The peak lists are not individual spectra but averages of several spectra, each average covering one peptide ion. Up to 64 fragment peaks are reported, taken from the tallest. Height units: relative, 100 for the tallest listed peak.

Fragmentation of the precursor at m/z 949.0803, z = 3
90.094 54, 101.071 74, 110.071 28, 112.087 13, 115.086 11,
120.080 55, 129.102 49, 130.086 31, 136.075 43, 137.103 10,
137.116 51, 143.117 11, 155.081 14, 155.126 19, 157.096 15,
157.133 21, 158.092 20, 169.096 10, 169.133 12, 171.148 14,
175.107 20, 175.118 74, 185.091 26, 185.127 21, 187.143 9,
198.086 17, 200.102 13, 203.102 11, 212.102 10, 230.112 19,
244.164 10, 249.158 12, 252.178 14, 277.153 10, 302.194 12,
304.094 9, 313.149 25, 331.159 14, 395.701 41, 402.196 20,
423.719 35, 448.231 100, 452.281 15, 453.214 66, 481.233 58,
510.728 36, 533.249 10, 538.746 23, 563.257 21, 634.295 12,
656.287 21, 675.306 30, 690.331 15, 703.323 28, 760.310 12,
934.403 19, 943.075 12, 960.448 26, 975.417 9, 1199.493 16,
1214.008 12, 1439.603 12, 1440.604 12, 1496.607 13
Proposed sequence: TTQAFSQDC(cam)RWDTLDDDRAN(deam)GCIR
Estimated confidence: fairly high
Mods: carbamidomethylation on C9 and deamidation on N20
Cleavages seen: 11 of 23
Organism: Escherichia coli
Fragment annotation: 101.071 = imm(Q), 112.087 = imm(R-NH3), 120.080 = imm(F), 158.092 = y1-NH3, 175.107 = a2, 175.118 = y1, 185.091 = b2-H2O, 200.102 = int(QA), 203.102 = b2, 212.102 = int(TQ-H2O), 230.112 = int(TQ), 313.149 = b3-H2O, 331.159 = b3, 395.701 = y7^2+, 402.196 = b4, 448.231 = y4, 453.214 = y8^2+, 510.728 = y9^2+, 563.257 = y5, 634.295 = y6, 675.306 = y12^2+, 943.075 = p-H2O^3+, 975.417 = y16-NH3^2+, 1199.493 = b20^2+, 1214.008 = y20-NH3^2+, 1496.607 = b12

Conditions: The analysed material came from Escherichia coli. Fragmentation technique: HCD.